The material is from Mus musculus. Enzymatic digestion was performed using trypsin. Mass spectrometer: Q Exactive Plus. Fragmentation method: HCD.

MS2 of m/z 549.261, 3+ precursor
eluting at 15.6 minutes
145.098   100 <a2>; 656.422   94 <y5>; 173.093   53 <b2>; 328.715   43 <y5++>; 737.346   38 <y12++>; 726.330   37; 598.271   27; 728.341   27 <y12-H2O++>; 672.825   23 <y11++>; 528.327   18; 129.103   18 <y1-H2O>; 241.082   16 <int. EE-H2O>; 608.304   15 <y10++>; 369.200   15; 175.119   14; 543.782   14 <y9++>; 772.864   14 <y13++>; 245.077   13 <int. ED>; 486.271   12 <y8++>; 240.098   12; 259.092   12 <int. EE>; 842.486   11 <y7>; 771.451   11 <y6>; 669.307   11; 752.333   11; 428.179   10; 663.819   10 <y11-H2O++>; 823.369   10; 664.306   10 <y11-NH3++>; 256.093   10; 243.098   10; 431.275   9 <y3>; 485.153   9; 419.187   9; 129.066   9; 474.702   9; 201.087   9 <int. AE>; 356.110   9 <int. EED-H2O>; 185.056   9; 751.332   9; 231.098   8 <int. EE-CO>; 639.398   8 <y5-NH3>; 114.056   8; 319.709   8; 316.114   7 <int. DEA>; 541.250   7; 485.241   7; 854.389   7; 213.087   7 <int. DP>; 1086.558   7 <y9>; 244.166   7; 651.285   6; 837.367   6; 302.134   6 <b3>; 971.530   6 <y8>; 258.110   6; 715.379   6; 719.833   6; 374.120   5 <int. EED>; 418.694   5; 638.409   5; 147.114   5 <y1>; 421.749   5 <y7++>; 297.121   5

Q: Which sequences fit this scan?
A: TAEEEDEADPKRQK (firm)

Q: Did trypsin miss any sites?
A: After K11 and R12; 2 in total.